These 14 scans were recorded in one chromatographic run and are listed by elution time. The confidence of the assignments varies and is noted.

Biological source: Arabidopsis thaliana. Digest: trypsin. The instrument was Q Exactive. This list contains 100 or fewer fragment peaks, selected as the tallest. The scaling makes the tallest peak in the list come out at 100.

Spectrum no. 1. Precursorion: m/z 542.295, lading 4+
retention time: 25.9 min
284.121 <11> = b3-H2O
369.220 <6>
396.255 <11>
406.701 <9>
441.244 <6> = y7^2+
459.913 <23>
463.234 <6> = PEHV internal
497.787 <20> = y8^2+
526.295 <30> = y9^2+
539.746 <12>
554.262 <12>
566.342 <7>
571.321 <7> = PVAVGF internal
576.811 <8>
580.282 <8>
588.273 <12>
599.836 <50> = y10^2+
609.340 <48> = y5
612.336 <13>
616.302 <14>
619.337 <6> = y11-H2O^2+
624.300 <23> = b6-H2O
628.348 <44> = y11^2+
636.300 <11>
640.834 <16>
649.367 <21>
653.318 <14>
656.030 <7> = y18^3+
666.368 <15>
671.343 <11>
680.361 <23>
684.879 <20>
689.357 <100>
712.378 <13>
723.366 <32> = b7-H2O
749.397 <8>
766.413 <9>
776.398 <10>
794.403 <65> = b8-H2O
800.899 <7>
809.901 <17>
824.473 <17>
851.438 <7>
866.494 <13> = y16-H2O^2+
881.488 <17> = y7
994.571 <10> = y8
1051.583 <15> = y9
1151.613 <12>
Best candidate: EATDKPVAVGFGISK[Carbamidomethyl]PEHVK (confidence 0.30)
Observed mass: 2165.151 Da

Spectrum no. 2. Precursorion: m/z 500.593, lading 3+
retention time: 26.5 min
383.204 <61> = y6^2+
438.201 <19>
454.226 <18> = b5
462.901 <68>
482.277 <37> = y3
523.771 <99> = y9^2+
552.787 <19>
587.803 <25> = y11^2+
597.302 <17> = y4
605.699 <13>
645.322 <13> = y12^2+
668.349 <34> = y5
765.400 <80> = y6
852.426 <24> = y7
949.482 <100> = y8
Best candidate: LPDAGPPSPADH[Carbamidomethyl]LR (confidence 0.70)
Observed mass: 1498.757 Da

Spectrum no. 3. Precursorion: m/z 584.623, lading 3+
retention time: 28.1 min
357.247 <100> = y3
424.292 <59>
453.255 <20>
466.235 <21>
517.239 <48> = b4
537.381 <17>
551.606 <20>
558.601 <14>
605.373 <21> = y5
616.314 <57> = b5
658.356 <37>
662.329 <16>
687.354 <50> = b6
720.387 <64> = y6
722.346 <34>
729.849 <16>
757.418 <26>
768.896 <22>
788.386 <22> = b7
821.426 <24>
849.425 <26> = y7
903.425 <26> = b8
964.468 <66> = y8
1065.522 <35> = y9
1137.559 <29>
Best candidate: AK[Carbamidomethyl]MEVATDEDFTPIK (confidence 0.40); [Carbamidomethyl]-AKMEVATDEDFTPIK (confidence 0.20); AKME[Carbamidomethyl]VATDEDFTPIK (confidence 0.10)
Observed mass: 1750.847 Da

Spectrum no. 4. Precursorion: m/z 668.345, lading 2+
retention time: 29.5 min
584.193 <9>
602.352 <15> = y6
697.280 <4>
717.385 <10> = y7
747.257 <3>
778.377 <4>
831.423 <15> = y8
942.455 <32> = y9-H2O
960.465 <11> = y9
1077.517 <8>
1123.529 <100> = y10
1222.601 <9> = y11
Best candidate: LVYT[Formyl]NDGGEIVK (confidence 0.90)
Molecular formula: C59H94N14O21
Theoretical neutral mass: 1334.6718 Da
Matched intensity: 88%
Bonds covered: 6 of 11
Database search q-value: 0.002
Observed mass: 1334.675 Da

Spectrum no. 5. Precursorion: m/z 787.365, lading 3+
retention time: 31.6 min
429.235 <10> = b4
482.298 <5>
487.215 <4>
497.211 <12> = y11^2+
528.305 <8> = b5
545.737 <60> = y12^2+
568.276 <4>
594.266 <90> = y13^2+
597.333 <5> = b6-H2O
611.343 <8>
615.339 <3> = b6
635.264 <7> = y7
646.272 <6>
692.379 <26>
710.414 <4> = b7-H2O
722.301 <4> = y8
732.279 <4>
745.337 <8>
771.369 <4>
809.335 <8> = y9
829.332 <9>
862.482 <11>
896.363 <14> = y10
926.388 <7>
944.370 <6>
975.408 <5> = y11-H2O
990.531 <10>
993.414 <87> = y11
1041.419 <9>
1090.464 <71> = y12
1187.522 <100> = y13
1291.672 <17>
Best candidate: SLVEVSIGGESDPPPSSSGSGGDDK (confidence 0.90)
Molecular formula: C96H154N26O43
Theoretical neutral mass: 2359.0663 Da
Matched intensity: 78%
Bonds covered: 10 of 24
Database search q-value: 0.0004
Observed mass: 2359.073 Da
Termini: one end was not made by the enzyme

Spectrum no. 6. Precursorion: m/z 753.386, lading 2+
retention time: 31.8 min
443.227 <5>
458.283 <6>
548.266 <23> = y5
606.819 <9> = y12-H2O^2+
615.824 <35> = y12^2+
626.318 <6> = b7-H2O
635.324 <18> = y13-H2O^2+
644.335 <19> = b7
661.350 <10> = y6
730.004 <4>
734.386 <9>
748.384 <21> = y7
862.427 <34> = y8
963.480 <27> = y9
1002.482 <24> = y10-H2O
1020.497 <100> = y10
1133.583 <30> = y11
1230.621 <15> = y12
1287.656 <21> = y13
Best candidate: FAGPLGTNSIS[Formyl]TNAK (confidence 0.55); FAGPLGTNSIST[Formyl]NAK (confidence 0.30)
Observed mass: 1504.757 Da

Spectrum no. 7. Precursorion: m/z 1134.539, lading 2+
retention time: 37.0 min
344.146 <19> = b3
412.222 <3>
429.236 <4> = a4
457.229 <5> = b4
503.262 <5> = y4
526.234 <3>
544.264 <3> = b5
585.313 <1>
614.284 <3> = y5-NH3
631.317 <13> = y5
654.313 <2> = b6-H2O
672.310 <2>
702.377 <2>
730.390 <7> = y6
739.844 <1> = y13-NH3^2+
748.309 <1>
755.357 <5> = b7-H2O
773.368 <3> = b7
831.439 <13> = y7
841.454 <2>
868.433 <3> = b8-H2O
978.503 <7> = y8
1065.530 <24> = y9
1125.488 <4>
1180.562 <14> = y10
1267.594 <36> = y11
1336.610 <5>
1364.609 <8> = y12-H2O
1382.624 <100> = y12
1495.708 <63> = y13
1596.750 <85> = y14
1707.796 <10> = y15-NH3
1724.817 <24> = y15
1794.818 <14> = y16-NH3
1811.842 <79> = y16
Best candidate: VDEISQTIDSDSFTVQNS[Formyl]VR (confidence 0.85)
Molecular formula: C94H150N26O39
Theoretical neutral mass: 2267.0553 Da
Matched intensity: 96%
Bonds covered: 14 of 19
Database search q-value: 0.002
Observed mass: 2267.063 Da

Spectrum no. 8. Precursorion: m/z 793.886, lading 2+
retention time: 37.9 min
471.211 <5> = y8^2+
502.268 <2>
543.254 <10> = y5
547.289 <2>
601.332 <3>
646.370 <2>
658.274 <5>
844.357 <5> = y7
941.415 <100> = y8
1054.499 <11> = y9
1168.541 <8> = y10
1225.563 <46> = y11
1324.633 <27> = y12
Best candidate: VYVGNLPWDVDN[Ammonia-loss]GR (confidence 0.70)
Observed mass: 1585.757 Da

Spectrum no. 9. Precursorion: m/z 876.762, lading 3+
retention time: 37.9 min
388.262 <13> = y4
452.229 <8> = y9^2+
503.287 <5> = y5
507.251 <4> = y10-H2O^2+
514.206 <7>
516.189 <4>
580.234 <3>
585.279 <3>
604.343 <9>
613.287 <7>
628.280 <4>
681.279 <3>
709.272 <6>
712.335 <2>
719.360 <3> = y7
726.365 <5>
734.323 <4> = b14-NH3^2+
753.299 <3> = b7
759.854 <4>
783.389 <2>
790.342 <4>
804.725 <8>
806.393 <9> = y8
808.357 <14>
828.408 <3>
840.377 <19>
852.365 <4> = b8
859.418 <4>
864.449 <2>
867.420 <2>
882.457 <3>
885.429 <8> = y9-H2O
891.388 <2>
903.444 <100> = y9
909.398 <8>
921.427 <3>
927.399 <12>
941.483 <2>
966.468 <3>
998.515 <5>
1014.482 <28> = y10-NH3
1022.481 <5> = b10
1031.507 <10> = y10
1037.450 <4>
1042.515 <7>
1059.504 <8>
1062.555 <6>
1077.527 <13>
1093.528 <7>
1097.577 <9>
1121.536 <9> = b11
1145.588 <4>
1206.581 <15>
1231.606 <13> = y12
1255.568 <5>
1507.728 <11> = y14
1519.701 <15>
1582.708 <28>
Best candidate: SKPETGEVIGVFESLQPSDTDLGAK with an aluminium ion in place of three protons (+23.958 Da) (unlocalised) (confidence 0.40)
Observed mass: 2627.264 Da

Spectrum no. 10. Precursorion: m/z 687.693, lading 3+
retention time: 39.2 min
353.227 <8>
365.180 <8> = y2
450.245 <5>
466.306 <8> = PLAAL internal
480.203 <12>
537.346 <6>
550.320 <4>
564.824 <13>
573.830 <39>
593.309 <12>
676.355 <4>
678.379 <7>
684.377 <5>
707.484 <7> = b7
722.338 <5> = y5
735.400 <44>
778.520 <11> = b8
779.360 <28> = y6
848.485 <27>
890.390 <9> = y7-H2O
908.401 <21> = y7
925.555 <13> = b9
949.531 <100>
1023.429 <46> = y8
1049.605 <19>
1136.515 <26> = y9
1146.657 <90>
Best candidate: IKPLAALAM[Oxidation]IDEGELDW[Dioxidation]K (confidence 0.90)
Molecular formula: C92H149N21O30S
Theoretical neutral mass: 2060.0500 Da
Matched intensity: 31%
Bonds covered: 8 of 17
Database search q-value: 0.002
Observed mass: 2060.057 Da

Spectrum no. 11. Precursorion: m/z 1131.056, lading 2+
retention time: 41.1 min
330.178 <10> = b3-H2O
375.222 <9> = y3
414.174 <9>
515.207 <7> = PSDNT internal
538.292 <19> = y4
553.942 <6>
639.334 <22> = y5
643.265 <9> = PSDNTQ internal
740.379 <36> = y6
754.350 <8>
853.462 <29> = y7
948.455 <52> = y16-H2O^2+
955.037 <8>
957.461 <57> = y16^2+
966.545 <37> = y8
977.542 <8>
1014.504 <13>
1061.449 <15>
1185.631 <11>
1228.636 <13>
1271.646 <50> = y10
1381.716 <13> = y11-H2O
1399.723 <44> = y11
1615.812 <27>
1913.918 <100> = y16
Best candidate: FSLPSDNTQSW[Dioxidation]LLTTYLDK (confidence 0.90)
Molecular formula: C102H153N23O35
Theoretical neutral mass: 2260.0899 Da
Matched intensity: 81%
Bonds covered: 9 of 18
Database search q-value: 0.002
Observed mass: 2260.097 Da

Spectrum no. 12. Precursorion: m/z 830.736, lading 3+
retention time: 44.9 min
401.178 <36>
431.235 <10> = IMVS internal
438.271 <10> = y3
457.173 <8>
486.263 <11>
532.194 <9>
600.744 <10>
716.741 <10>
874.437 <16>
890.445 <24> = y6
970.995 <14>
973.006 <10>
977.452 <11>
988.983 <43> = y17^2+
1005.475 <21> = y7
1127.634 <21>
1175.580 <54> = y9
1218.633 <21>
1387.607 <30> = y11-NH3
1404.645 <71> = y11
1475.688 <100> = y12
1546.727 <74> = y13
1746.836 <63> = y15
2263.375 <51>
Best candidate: GIDDIMVSLAANDGIDW[Trp->Kynurenin]FDYKK (confidence 0.40)
Observed mass: 2489.186 Da

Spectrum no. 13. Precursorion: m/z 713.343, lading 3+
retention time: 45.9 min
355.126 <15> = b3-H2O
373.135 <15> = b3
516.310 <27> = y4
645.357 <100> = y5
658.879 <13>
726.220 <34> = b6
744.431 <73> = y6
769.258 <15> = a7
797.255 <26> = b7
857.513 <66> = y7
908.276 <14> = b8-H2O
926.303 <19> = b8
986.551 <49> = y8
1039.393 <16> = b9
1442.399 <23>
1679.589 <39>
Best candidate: EDQVDDAELLELVELEVR plus an aluminium ion in place of three protons (+23.958 Da), site not determined (confidence 0.90)
Observed mass: 2137.007 Da

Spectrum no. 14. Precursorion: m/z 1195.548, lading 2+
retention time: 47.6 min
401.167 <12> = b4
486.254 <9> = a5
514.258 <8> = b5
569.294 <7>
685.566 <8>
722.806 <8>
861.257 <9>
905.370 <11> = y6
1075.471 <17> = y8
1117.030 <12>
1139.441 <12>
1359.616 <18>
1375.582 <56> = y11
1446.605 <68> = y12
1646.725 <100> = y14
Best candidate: GIDDIMVSLAANDGIDW[Dioxidation]FDYK (confidence 0.35)
Observed mass: 2389.081 Da